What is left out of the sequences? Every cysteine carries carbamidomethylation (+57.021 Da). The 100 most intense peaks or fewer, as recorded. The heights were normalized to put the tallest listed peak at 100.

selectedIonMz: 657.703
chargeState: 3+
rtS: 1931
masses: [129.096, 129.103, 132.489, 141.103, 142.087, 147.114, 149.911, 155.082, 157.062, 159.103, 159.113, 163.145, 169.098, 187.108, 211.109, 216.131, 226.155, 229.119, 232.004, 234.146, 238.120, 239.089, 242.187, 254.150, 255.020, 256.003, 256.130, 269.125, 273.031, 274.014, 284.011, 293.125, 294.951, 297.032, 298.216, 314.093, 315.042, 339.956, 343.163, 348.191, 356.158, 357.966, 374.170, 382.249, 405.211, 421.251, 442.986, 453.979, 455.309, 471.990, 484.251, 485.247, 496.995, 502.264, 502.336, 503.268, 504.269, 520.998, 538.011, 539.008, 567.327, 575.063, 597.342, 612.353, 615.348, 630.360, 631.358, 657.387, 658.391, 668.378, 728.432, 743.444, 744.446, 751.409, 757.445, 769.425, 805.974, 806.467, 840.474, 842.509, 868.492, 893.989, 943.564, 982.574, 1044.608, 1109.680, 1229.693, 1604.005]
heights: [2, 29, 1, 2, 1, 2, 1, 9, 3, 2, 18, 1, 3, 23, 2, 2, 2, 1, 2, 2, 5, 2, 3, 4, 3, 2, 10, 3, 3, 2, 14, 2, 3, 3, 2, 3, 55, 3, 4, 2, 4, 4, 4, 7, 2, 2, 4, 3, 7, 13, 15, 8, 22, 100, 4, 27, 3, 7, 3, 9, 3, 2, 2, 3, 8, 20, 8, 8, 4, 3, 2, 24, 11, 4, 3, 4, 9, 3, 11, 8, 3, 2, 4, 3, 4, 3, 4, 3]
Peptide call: VSSSPGVKGGATTVLKPGNSK
Estimated confidence: 99%
Elemental formula: C84H147N25O29 | Theoretical neutral mass: 1970.0797 Da | Share of listed intensity explained: 60% | Backbone bonds with an ion: 14 of 20 | Protein: ETS-related transcription factor Elf-1 (ELF1, P32519) | Location: 331-351 | Taxon: Homo sapiens | Residues the ladder does not order: V1-S2, G6-K8, G9-A11
Marked peaks: 502.264 y5; 129.103 y1-18; 503.268 y5 isotope; 743.444 y7; 187.108 b2; 630.360 y6; 159.113 a2; 484.251 y5-18; 840.474 y18-18^2; 744.446 y7 isotope; 256.130 b3-18; 805.974 y17^2; 155.082 internal PG; 615.348 y13^2; 842.509 y8; 631.358 y6 isotope; 382.249 internal PGVK; 356.158 internal PGNS; 1229.693 y13; 254.150 internal PGV; 943.564 y9; 1044.608 y10; 343.163 b4-18; 169.098 b2-18; 269.125 internal PGN; 242.187 internal LK; 504.269 y5 2nd isotope; 612.353 y6-18; 757.445 y16^2; 405.211 y4; 348.191 y3; 234.146 y2; 226.155 internal KP; 147.114 y1

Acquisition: Source species: Homo sapiens. Enzyme: trypsin. MS2 fragmentation method: HCD.